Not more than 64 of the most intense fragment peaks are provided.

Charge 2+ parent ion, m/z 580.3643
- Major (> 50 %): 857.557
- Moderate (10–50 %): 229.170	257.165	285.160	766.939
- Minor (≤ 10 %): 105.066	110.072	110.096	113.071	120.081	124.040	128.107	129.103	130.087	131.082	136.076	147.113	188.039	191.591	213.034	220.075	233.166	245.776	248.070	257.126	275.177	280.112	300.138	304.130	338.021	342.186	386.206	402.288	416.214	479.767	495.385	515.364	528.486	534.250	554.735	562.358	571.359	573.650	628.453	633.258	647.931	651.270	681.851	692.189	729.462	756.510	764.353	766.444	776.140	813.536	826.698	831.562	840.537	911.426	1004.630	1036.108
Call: (ac)-LFTQILRVK, 99%
Modifications: acetylation on the N-terminus
Formula: C55H94N14O13
Calculated mass: 1158.7125 Da
Share of listed intensity explained: 48%
Bonds covered: 7 of 8
Protein: Ras-related protein R-Ras (RRAS, P10301)
Position in protein: 122-130
Identified fragments:
immonium F	120.081
a1	128.107
y1-H2O	129.103
y1-NH3	130.087
y1	147.113
a2	275.177
b2-H2O	285.160
b3-H2O	386.206
y3	402.288
y4	515.364
parent-H2O 2+	571.359
y5	628.453
y6	756.510
y7-NH3	840.537
y7	857.557
y8	1004.630

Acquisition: Species of origin: Homo sapiens. Peptides were generated by digestion with trypsin. Fragmentation | HCD.